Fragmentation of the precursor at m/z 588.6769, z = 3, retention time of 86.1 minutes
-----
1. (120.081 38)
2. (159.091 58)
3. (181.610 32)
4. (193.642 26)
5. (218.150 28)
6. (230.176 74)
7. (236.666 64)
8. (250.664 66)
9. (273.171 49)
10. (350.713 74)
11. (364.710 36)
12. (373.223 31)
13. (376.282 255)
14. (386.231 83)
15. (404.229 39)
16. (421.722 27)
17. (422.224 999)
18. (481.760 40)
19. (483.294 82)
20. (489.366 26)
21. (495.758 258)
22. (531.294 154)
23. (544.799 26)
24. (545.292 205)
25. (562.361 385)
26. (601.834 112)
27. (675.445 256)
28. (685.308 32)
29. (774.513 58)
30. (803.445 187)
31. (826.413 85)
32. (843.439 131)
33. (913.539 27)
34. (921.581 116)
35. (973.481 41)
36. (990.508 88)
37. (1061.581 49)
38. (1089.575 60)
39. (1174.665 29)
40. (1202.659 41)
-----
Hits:
* (+229.16)-RNPMDFVLWK(+229.16) (99%)
PTMs: a TMT 6/10/11-plex tag on the N-terminus and a TMT 6/10/11-plex tag on K10; Formula: C77[13C]8H132N18[15N]2O18S; Theoretical neutral mass: 1762.9958 Da; Precursor error: +7.4 ppm; Bond coverage: 8 of 9; Source protein: Cysteine--tRNA ligase (cysS, Q8XCT9); Location: 176-185; Taxon: Escherichia coli; Neutral mass: 1763.009 Da; Order taken from the database: P3-M4
Explained peaks:
376.28	y1
562.36	y2
675.45	y3
774.51	y4
921.58	y5
193.64	b1²⁺
250.66	b2²⁺
364.71	b4²⁺
843.44	b5
422.22	b5²⁺
990.51	b6
495.76	b6²⁺
1089.58	b7
545.29	b7²⁺
1202.66	b8
601.83	b8²⁺
273.17	y2-NH3²⁺
483.29	b2-NH3
826.41	b5-NH3
973.48	b6-NH3
1061.58	a7
1174.67	a8
120.08	immonium F
159.09	immonium W

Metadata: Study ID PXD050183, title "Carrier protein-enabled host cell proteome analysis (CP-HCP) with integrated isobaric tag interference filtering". The sample derives from Escherichia coli. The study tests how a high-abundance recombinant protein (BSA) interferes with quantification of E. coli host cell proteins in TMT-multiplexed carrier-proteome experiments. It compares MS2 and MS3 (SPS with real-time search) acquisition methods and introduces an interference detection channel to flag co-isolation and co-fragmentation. The protease here was trypsin. Peptides were fragmented with HCD and the spectra were recorded on Orbitrap Fusion.